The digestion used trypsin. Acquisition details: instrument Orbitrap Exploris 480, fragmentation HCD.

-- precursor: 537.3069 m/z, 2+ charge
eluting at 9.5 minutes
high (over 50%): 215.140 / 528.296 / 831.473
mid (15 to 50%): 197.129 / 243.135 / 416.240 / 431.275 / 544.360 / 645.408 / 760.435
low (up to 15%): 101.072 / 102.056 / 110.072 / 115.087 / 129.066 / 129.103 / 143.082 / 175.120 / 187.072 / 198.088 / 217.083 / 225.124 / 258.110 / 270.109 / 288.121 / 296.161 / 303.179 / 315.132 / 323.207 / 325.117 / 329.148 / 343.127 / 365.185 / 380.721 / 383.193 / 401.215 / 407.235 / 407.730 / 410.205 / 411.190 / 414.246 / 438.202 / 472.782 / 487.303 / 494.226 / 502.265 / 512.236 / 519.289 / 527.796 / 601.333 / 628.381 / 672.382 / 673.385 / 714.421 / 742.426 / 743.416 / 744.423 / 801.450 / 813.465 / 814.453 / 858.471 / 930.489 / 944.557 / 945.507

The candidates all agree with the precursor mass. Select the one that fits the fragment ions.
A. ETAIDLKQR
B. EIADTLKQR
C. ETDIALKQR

B

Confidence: 0.99
Assigned peaks: 831.473 y7, 528.296 precursor-H2O^2, 215.140 a2, 416.240 y7^2, 760.435 y6, 645.408 y5, 431.275 y3, 544.360 y4, 243.135 b2, 472.782 y8^2, 303.179 y2, 175.120 y1, 323.207 y5^2, 380.721 y6^2, 512.236 b5-H2O, 225.124 b2-H2O, 814.453 y7-NH3, 743.416 y6-NH3, 187.072 int. AD, 407.235 y7-H2O^2, 813.465 y7-H2O, 296.161 b3-H2O, 288.121 int. ADT, 102.056 a1, 411.190 b4-H2O, 407.730 y7-NH3^2, 270.109 int. ADT-H2O, 742.426 y6-H2O, 101.072 Q immonium, 217.083 int. DT, 414.246 y3-NH3, 628.381 y5-NH3, 944.557 y8